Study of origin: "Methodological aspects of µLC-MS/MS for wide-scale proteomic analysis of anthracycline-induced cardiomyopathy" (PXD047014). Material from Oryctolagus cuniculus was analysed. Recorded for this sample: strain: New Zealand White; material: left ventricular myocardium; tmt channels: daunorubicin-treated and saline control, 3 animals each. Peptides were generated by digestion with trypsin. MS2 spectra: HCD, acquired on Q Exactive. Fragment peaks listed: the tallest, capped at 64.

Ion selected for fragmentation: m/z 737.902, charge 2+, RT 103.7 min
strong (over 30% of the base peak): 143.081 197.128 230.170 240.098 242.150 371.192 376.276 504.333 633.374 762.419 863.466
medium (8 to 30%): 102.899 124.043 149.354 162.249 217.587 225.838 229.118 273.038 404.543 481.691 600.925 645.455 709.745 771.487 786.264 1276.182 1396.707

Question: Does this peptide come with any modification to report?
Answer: Yes. Mods: a TMT 6/10/11-plex tag on K11.

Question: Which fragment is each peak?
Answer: 376.276 y1; 504.333 y2; 633.374 y3; 762.419 y4; 863.466 y5; 143.081 b2; 242.150 b3; 371.192 b4; 229.118 internal VE; 230.170 tag ion

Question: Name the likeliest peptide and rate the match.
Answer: AAVEQLTEEQK[+229.1629]
Reliability: high

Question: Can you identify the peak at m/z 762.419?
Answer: Ion: y4. m/z: 762.419. Corresponds to the last 4 residues (EEQK), charge 1+.

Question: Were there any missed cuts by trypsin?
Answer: None were missed.

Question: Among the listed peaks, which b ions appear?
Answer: b2, b3 and b4.

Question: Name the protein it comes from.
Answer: Troponin C, slow skeletal and cardiac muscles (TNNC1, P02591), residues 7 to 17.